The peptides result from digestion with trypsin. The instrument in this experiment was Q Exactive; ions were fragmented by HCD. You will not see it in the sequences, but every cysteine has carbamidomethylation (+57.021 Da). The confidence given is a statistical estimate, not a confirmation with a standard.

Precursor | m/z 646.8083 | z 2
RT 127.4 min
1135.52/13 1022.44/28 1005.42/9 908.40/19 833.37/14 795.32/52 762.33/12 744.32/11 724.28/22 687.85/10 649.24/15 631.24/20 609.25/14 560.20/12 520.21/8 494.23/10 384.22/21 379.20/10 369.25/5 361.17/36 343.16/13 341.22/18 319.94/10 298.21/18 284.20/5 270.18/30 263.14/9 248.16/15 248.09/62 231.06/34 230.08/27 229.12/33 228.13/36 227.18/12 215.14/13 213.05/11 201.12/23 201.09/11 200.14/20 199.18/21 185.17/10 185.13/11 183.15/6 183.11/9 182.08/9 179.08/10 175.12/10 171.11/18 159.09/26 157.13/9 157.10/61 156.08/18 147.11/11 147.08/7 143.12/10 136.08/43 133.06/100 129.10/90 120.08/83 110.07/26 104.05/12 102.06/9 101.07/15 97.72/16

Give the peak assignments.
[(133.06, "y1"), (248.09, "y2"), (361.17, "y3"), (201.09, "b2"), (649.24, "b6"), (762.33, "b7"), (833.37, "b8"), (230.08, "y2-H2O"), (231.06, "y2-NH3"), (343.16, "y3-H2O"), (560.20, "b5-H2O"), (631.24, "b6-H2O"), (744.32, "b7-H2O"), (102.06, "a1"), (284.20, "IAV internal"), (120.08, "imm(F)")]

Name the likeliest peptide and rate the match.
EAFDDAIAVLDN - 0.99

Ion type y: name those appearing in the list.
y1, y2 and y3.

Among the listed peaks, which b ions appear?
b2, b6, b7 and b8.

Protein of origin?
14-3-3 domain-containing protein (NEMVEDRAFT_v1g165473, A7S252), residues 202 to 213.

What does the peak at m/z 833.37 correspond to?
The ion b8 accounts for m/z 833.37: the first 8 residues (EAFDDAIA), charge 1+.